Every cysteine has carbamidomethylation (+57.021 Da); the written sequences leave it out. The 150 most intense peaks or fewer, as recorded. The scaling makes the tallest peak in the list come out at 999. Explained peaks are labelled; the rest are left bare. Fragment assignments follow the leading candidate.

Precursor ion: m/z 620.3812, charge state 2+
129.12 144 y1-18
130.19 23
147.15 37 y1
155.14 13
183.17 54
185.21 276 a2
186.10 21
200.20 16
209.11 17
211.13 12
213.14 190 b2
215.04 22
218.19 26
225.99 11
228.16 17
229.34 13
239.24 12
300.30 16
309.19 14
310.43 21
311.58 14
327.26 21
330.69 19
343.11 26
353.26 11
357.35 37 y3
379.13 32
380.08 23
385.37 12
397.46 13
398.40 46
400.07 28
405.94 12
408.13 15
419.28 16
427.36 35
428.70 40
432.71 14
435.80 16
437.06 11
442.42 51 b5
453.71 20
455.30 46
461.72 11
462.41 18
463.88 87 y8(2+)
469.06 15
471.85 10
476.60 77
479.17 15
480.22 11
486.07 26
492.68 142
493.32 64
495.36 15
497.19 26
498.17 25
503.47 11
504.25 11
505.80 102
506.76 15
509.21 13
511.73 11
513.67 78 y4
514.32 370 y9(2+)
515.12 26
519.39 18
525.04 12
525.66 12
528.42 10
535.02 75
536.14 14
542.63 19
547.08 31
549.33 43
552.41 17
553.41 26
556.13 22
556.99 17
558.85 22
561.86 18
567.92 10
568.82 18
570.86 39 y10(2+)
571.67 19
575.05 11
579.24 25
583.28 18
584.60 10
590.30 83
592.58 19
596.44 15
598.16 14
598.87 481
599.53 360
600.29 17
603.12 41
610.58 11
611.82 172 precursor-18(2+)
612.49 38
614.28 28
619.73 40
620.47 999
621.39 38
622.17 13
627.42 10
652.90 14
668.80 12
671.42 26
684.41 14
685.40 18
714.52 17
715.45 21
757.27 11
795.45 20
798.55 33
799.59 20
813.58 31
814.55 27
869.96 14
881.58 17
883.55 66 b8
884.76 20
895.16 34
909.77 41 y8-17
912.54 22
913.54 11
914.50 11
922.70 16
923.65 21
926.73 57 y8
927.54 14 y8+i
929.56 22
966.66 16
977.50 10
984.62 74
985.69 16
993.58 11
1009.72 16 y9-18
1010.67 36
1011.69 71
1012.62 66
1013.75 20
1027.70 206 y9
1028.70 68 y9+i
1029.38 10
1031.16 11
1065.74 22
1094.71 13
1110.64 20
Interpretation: VITGANK(+43.01)RPLK
Confidence: 80%
Also possible: other (20%)

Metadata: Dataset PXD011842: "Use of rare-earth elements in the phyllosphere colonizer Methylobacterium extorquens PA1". Sample organism: Methylorubrum extorquens PA1. Digestion enzyme: trypsin. Fragmentation: HCD; instrument: Orbitrap Fusion. The fragment scans are low resolution (about ±0.5 m/z).